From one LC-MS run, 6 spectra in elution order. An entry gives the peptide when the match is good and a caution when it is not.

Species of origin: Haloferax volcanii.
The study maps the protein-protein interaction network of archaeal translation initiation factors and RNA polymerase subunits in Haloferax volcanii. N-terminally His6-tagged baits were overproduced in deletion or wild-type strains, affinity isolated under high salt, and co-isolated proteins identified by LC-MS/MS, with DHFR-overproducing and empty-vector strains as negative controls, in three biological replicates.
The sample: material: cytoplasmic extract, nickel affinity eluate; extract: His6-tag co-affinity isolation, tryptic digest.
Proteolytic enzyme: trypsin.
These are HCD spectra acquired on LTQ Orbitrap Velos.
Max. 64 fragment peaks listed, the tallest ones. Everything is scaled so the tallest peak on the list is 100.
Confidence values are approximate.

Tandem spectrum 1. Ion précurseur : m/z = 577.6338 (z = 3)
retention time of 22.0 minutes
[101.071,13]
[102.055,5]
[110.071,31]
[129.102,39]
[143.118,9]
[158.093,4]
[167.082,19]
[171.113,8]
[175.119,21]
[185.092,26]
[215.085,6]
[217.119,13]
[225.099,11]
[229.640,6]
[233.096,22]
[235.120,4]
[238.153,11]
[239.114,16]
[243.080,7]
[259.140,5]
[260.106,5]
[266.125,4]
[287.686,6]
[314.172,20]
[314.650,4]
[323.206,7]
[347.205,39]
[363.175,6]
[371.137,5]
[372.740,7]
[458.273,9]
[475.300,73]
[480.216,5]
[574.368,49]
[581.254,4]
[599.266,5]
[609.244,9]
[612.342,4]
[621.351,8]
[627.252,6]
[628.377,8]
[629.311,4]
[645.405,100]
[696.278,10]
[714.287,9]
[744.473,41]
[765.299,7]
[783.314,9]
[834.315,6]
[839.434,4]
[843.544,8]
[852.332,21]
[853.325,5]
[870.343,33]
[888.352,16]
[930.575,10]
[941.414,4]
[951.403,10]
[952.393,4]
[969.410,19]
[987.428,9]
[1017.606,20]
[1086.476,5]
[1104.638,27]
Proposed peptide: EMQTHSSSVVAVKATR (0.99)
Mods: none; Intensity explained: 76%; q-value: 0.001; Measured neutral mass: 1729.880 Da
Matched peaks:
[101.071,13] immonium Q
[102.055,5] a1
[110.071,31] immonium H
[129.102,39] none
[143.118,9] internal VA-CO
[158.093,4] y1-NH3
[167.082,19] none
[171.113,8] internal VA
[175.119,21] y1
[185.092,26] none
[215.085,6] none
[217.119,13] none
[225.099,11] internal HS
[229.640,6] y4-NH3^2
[233.096,22] a2
[235.120,4] none
[238.153,11] y4^2
[239.114,16] internal TH
[243.080,7] b2-H2O
[259.140,5] y2-NH3
[260.106,5] internal MQ
[266.125,4] none
[287.686,6] y5^2
[314.172,20] none
[314.650,4] none
[323.206,7] y6^2
[347.205,39] y3
[363.175,6] none
[371.137,5] b3-H2O
[372.740,7] y7^2
[458.273,9] y4-NH3
[475.300,73] y4
[480.216,5] none
[574.368,49] y5
[581.254,4] none
[599.266,5] a5
[609.244,9] b5-H2O
[612.342,4] y12-H2O^2
[621.351,8] y12^2
[627.252,6] b5
[628.377,8] y6-NH3
[629.311,4] none
[645.405,100] y6
[696.278,10] b6-H2O
[714.287,9] b6
[744.473,41] y7
[765.299,7] none
[783.314,9] b7-H2O
[834.315,6] none
[839.434,4] none
[843.544,8] y8
[852.332,21] none
[853.325,5] none
[870.343,33] b8-H2O
[888.352,16] b8
[930.575,10] y9
[941.414,4] none
[951.403,10] none
[952.393,4] none
[969.410,19] b9-H2O
[987.428,9] b9
[1017.606,20] y10
[1086.476,5] none
[1104.638,27] y11

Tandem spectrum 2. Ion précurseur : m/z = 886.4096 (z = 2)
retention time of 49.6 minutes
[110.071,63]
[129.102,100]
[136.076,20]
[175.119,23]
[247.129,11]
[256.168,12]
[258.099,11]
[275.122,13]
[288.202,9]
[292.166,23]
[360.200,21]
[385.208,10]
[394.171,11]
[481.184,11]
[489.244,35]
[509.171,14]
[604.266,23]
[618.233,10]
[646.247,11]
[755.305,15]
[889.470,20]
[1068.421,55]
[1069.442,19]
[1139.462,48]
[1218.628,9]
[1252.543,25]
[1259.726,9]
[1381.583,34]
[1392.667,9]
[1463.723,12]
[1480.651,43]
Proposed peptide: YKVELAGYEDDEGGAR (0.99)
Mods: none; Intensity explained: 48%; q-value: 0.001; Measured neutral mass: 1770.805 Da
Matched peaks:
[110.071,63] none
[129.102,100] none
[136.076,20] immonium Y
[175.119,23] y1
[247.129,11] none
[256.168,12] none
[258.099,11] none
[275.122,13] none
[288.202,9] none
[292.166,23] b2
[360.200,21] y4
[385.208,10] none
[394.171,11] none
[481.184,11] none
[489.244,35] y5
[509.171,14] none
[604.266,23] y6
[618.233,10] none
[646.247,11] none
[755.305,15] none
[889.470,20] none
[1068.421,55] y10
[1069.442,19] none
[1139.462,48] y11
[1218.628,9] none
[1252.543,25] y12
[1259.726,9] none
[1381.583,34] y13
[1392.667,9] none
[1463.723,12] none
[1480.651,43] y14

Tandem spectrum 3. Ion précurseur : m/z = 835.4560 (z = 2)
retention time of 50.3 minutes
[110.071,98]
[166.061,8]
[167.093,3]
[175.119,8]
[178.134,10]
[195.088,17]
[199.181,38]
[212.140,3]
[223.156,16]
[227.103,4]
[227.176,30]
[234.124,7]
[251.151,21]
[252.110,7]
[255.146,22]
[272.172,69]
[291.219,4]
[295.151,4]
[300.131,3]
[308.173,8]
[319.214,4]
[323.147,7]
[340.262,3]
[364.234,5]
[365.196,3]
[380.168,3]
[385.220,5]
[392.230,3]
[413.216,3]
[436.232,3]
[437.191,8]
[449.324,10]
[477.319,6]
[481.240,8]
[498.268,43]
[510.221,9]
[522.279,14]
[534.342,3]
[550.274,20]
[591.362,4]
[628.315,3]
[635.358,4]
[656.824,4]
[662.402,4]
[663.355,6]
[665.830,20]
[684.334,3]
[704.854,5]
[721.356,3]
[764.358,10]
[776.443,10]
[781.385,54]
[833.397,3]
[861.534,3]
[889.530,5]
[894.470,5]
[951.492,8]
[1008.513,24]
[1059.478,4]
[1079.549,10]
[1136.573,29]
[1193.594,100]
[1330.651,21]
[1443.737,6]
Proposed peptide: IILHGGAGGIPGEPEPR (0.99)
Mods: none; Intensity explained: 86%; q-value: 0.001; Measured neutral mass: 1668.897 Da
Matched peaks:
[110.071,98] immonium H
[166.061,8] none
[167.093,3] internal HG-CO
[175.119,8] y1
[178.134,10] none
[195.088,17] internal HG
[199.181,38] a2
[212.140,3] none
[223.156,16] internal LH-CO
[227.103,4] internal EP
[227.176,30] b2
[234.124,7] none
[251.151,21] internal LH
[252.110,7] internal HGG
[255.146,22] y2-NH3
[272.172,69] y2
[291.219,4] none
[295.151,4] none
[300.131,3] none
[308.173,8] internal LHG
[319.214,4] none
[323.147,7] internal HGGA
[340.262,3] b3
[364.234,5] internal ILH
[365.196,3] internal LHGG
[380.168,3] none
[385.220,5] none
[392.230,3] none
[413.216,3] none
[436.232,3] none
[437.191,8] none
[449.324,10] a4
[477.319,6] b4
[481.240,8] y4-NH3
[498.268,43] y4
[510.221,9] internal PGEPE
[522.279,14] none
[534.342,3] b5
[550.274,20] none
[591.362,4] b6
[628.315,3] none
[635.358,4] b14^2
[656.824,4] y14-H2O^2
[662.402,4] b7
[663.355,6] none
[665.830,20] y14^2
[684.334,3] y6
[704.854,5] none
[721.356,3] none
[764.358,10] y7-NH3
[776.443,10] b9
[781.385,54] y7
[833.397,3] none
[861.534,3] a10
[889.530,5] b10
[894.470,5] y8
[951.492,8] y9
[1008.513,24] y10
[1059.478,4] none
[1079.549,10] y11
[1136.573,29] y12
[1193.594,100] y13
[1330.651,21] y14
[1443.737,6] y15

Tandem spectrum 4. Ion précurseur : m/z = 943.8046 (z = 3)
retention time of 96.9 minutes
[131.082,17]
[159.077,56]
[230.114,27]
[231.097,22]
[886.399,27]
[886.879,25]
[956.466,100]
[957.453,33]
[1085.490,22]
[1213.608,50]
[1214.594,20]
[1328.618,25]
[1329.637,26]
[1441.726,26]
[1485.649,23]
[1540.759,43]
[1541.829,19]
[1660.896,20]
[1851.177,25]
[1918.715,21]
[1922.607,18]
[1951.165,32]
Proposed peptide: TGASSSATELVEGVVLDKEPVNENMPR (0.90)
Mods: none; Intensity explained: 57%; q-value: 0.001; Protein's organism: Haloferax volcanii; Measured neutral mass: 2828.392 Da
Matched peaks:
[131.082,17] a2
[159.077,56] b2
[230.114,27] b3
[231.097,22] internal TE
[886.399,27] none
[886.879,25] none
[956.466,100] y8
[957.453,33] none
[1085.490,22] y9
[1213.608,50] y10
[1214.594,20] none
[1328.618,25] y11
[1329.637,26] none
[1441.726,26] y12
[1485.649,23] none
[1540.759,43] y13
[1541.829,19] none
[1660.896,20] none
[1851.177,25] none
[1918.715,21] none
[1922.607,18] none
[1951.165,32] none

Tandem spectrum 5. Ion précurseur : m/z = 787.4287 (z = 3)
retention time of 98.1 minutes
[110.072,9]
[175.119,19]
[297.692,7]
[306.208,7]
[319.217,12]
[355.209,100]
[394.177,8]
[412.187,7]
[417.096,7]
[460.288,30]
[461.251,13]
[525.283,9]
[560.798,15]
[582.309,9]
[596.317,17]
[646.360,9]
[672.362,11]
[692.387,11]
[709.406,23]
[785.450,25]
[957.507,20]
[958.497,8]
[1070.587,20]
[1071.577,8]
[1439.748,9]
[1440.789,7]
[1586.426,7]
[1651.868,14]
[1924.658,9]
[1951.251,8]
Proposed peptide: RRAPLDPDGAAAVLGDLPDSVVR (0.99)
Mods: none; Intensity explained: 73%; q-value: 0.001; Measured neutral mass: 2359.264 Da
Matched peaks:
[110.072,9] none
[175.119,19] y1
[297.692,7] b5^2
[306.208,7] none
[319.217,12] none
[355.209,100] b6^2
[394.177,8] none
[412.187,7] none
[417.096,7] none
[460.288,30] y4
[461.251,13] b8^2
[525.283,9] b10^2
[560.798,15] b11^2
[582.309,9] none
[596.317,17] b12^2
[646.360,9] none
[672.362,11] y6
[692.387,11] b6-NH3
[709.406,23] b6
[785.450,25] y7
[957.507,20] y9
[958.497,8] none
[1070.587,20] y10
[1071.577,8] none
[1439.748,9] none
[1440.789,7] none
[1586.426,7] none
[1651.868,14] y17
[1924.658,9] none
[1951.251,8] none

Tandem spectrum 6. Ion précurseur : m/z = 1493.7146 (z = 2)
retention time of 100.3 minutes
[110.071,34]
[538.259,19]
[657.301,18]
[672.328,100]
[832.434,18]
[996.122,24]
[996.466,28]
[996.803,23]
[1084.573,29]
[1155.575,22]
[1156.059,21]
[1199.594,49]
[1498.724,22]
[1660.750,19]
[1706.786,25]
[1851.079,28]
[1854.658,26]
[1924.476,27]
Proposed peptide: LREGTDALLDDLGEAHHTLHDAFPVED (0.60)
Measured neutral mass: 2985.415 Da
Matched peaks:
[110.071,34] immonium H
[538.259,19] none
[657.301,18] none
[672.328,100] b6
[832.434,18] none
[996.122,24] none
[996.466,28] none
[996.803,23] none
[1084.573,29] b10
[1155.575,22] b21^2
[1156.059,21] none
[1199.594,49] b11
[1498.724,22] b14
[1660.750,19] none
[1706.786,25] none
[1851.079,28] none
[1854.658,26] none
[1924.476,27] none